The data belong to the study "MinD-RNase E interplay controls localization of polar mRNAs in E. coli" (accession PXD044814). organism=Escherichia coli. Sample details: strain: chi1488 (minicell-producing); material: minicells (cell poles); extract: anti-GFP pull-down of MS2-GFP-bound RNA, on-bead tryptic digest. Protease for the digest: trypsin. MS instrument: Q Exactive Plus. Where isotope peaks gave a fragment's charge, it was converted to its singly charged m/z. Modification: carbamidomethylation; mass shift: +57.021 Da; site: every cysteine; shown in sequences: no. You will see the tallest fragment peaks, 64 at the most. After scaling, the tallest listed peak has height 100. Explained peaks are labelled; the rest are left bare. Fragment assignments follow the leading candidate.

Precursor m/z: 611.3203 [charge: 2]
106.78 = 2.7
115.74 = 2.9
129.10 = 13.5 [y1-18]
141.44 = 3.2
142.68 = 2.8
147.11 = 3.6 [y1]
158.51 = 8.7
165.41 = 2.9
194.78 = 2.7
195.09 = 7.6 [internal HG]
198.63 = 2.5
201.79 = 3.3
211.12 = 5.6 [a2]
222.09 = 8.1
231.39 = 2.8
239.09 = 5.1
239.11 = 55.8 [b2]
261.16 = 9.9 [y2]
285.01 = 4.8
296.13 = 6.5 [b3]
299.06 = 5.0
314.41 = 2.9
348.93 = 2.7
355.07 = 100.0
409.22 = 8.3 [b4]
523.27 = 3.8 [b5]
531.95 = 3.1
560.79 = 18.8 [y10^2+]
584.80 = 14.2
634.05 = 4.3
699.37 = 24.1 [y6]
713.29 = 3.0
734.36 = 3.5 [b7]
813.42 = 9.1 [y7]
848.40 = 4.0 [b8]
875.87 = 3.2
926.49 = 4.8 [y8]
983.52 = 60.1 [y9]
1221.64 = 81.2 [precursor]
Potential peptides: {"THGLNPNNLNK": "99%"}
Molecular formula: C51H84N18O17
Share of listed intensity explained: 63%
Bonds covered: 9 of 10
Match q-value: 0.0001
From protein: Phosphoenolpyruvate synthase regulatory protein (ppsR, P0A8A6)
Location: 115-125
Organism: Escherichia coli
Residues the ladder does not order: P6-N7